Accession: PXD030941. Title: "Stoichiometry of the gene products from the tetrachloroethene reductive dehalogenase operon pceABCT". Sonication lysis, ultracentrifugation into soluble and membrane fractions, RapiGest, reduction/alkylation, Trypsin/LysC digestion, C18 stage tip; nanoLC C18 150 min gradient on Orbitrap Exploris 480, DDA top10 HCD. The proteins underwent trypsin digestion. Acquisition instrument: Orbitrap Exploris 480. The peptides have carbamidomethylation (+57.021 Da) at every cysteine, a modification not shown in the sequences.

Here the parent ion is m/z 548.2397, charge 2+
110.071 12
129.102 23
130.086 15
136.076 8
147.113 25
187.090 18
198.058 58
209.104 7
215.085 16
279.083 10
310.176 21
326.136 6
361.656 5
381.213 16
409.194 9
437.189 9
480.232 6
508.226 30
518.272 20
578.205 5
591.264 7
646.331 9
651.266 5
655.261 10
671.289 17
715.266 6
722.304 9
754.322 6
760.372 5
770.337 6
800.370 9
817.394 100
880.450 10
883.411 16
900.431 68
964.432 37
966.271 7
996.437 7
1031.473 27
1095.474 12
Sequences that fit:
  MM(+15.99)GNQHAYK [75%]
  M(+15.99)MGNQHAYK [25%]
Localization is not certain.
Precursor neutral mass: 1094.465 Da
Labelled peaks, taking the likeliest candidate: 110.071 -> imm H | 129.102 -> y1-H2O | 130.086 -> y1-NH3 | 136.076 -> imm Y | 147.113 -> y1 | 209.104 -> int HA | 215.085 -> b2-CH4SO | 279.083 -> b2 | 310.176 -> y2 | 381.213 -> y3 | 437.189 -> int GNQH | 518.272 -> y4 | 578.205 -> b5 | 646.331 -> y5 | 651.266 -> b6-CH4SO | 715.266 -> b6 | 722.304 -> b7-CH4SO | 760.372 -> y6 | 800.370 -> y7-NH3 | 817.394 -> y7 | 900.431 -> y8-CH4SO | 964.432 -> y8 | 1095.474 -> prec